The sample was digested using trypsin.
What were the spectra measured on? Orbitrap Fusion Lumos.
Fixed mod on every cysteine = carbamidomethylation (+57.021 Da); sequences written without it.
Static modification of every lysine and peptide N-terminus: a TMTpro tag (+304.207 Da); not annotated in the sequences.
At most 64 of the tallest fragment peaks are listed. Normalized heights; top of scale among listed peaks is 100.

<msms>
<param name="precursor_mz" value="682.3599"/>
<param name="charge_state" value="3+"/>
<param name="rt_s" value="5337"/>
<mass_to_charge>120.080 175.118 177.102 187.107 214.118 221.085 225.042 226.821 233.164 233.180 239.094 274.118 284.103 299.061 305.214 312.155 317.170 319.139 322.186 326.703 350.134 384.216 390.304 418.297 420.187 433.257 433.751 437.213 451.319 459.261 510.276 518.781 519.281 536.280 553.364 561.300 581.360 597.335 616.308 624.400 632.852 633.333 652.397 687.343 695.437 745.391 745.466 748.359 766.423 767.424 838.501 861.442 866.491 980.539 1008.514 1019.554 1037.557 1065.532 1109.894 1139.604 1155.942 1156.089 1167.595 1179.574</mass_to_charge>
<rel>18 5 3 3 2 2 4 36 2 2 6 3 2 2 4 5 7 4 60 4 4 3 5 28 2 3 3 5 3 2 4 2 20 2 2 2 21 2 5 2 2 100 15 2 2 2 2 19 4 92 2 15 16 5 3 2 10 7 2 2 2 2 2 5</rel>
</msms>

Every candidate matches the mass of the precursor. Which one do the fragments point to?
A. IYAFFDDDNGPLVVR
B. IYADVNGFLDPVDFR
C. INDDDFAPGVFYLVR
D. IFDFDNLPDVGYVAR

Answer: B
b and y ions matched in the spectrum: 4 for A, 18 for B, 2 for C and 2 for D.

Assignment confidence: 99%
Labelled peaks:
| m/z | ion |
|---|---|
| 120.080 | F immonium |
| 175.118 | y1 |
| 214.118 | VN internal |
| 305.214 | cleaved tag |
| 312.155 | DPV internal |
| 317.170 | y5^2 |
| 319.139 | NGF internal |
| 322.186 | y2 |
| 350.134 | YAD internal |
| 390.304 | a1 |
| 418.297 | b1 |
| 420.187 | y3-17 |
| 437.213 | y3 |
| 536.280 | y4 |
| 553.364 | a2 |
| 581.360 | b2 |
| 616.308 | y5-17 |
| 624.400 | a3 |
| 633.333 | y5 |
| 652.397 | b3 |
| 748.359 | y6 |
| 767.424 | b4 |
| 838.501 | a5 |
| 861.442 | y7 |
| 866.491 | b5 |
| 980.539 | b6 |
| 1008.514 | y8 |
| 1019.554 | b7-18 |
| 1037.557 | b7 |
| 1065.532 | y9 |
| 1167.595 | b8-17 |
| 1179.574 | y10 |